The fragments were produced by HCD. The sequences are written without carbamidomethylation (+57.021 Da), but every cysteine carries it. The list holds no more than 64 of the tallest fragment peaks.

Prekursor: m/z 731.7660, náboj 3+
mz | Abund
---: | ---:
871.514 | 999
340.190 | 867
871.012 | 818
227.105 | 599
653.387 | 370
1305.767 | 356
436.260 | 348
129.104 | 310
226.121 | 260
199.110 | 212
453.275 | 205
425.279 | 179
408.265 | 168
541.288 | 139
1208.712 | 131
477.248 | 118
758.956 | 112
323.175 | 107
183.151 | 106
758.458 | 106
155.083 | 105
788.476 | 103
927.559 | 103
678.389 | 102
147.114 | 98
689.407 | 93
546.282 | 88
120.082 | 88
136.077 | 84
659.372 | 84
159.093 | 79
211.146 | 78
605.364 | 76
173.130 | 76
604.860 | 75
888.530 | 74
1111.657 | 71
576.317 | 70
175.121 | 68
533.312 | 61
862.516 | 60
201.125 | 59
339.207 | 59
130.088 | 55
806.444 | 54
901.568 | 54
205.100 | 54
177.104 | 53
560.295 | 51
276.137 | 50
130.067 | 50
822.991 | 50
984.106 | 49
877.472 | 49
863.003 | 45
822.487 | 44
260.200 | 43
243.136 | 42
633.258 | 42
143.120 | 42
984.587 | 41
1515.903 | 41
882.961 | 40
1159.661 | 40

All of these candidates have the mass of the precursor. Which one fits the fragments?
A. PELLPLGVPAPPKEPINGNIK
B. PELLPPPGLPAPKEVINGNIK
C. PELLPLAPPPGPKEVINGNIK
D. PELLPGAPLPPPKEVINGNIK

Answer: D
A count of matched b and y ions gives 9 for A, 10 for B, 10 for C and 18 for D.

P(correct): 0.99
Ions assigned: 129.104 = y1-H2O, 130.088 = y1-NH3, 147.114 = y1, 155.083 = PG internal, 183.151 = LP-CO internal, 199.110 = a2, 211.146 = LP internal, 226.121 = PGA internal, 227.105 = b2, 243.136 = EL internal, 260.200 = y2, 323.175 = PGAP internal, 339.207 = LPGA internal, 340.190 = b3, 425.279 = a4, 436.260 = PGAPL internal, 453.275 = b4, 533.312 = PGAPLP internal, 604.860 = y11(2+), 605.364 = y11(2+)+i, 653.387 = y12(2+), 678.389 = b7, 758.458 = y14(2+), 758.956 = y14(2+)+i, 822.487 = y16(2+), 822.991 = y16(2+)+i, 871.012 = y17(2+), 871.514 = y17(2+)+i, 888.530 = b9, 927.559 = y18(2+), 984.106 = y19(2+), 1111.657 = y10, 1208.712 = y11, 1305.767 = y12, 1515.903 = y14